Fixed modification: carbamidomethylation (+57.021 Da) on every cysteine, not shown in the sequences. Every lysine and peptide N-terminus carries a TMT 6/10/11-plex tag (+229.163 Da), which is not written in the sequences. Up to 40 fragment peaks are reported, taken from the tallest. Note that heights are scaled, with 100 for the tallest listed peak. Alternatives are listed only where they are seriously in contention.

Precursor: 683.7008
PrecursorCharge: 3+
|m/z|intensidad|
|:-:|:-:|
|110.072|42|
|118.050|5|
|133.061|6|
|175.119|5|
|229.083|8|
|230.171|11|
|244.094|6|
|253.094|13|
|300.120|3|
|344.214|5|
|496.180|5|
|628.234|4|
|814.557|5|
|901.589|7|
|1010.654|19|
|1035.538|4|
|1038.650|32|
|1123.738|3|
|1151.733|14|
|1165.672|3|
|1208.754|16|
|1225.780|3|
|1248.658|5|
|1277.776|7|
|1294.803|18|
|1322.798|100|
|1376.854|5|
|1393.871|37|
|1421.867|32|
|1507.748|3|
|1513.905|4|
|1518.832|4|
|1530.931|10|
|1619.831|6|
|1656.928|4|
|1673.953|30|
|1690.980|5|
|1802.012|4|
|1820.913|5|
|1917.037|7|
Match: NIKSHLGNVHDQDN (prob. 0.99)
Modifications: only the fixed ones
Chemical formula: C81[13C]8H143N25[15N]2O28
Calculated mass: 2048.0805 Da
Precursor mass error: +0.0 ppm
Bonds covered: 11 of 13
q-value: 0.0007
Source protein: PEST proteolytic signal-containing nuclear protein (PCNP, Q8WW12)
Neutral mass: 2048.081 Da
Residues the ladder does not order: I2-K3, H10-D11
Identified fragments: {"1322.798": "b8", "110.072": "H immonium", "1393.871": "a9", "1421.867": "b9", "1038.650": "b5", "1673.953": "b11", "1010.654": "a5", "1294.803": "a8", "1208.754": "b7", "1151.733": "b6", "253.094": "internal HD", "230.171": "tag ion", "1917.037": "b13", "901.589": "b4", "133.061": "y1", "244.094": "internal DQ", "814.557": "b3", "344.214": "b1", "496.180": "internal HDQD", "1656.928": "b11-NH3", "1802.012": "b12", "628.234": "y5", "1123.738": "a6"}

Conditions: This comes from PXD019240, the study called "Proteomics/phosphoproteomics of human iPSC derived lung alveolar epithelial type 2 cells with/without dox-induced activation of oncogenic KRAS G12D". Biological source: Homo sapiens. Recorded for this sample: strain: iPSC line with NKX2-1 GFP and SFTPC tdTomato reporters; material: iPSC-derived alveolar epithelial type 2 cells; genotype: doxycycline-inducible KRAS G12D in AAVS1; extract: whole proteome; tmt mix: doxycycline vs vehicle. The protein sample was treated with trypsin for digestion. Run on Q Exactive HF-X. Multiply charged fragments may be listed at their singly charged m/z, since the data were charge-deconvoluted.